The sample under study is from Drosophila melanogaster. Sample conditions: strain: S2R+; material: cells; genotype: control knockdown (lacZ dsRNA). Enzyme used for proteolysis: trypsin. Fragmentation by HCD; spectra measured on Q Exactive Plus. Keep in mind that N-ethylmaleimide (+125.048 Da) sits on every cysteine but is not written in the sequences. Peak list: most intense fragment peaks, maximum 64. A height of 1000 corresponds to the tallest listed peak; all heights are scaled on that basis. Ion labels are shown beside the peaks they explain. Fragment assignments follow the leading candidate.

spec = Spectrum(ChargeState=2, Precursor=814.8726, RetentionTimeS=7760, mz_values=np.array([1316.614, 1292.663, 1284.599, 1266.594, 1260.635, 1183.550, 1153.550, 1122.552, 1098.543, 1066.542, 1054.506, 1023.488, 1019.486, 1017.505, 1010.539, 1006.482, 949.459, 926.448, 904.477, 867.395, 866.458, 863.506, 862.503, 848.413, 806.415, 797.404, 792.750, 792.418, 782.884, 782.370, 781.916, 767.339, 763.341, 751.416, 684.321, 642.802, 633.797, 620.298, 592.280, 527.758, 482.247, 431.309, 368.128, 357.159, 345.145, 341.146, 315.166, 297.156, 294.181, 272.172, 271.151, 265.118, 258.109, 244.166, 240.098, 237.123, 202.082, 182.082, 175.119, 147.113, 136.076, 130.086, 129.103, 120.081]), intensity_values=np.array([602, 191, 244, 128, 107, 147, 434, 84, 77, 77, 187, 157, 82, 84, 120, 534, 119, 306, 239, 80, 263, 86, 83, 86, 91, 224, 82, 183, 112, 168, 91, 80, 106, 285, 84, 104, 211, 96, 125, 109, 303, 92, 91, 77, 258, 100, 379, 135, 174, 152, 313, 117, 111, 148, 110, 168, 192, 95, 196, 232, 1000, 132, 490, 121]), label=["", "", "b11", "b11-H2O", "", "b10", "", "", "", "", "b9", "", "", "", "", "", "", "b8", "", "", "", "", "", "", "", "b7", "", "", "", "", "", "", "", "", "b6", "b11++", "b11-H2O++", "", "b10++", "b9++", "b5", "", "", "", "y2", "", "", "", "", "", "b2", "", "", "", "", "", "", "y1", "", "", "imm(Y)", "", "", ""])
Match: RNPGGW(+15.99)LEQETYY (prob. 85%); or another sequence or form (prob. 15%)
PTMs: oxidation on W6
Explained intensity: 32%
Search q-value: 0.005
Residues whose order the peaks leave open: R1-N2, P3-G5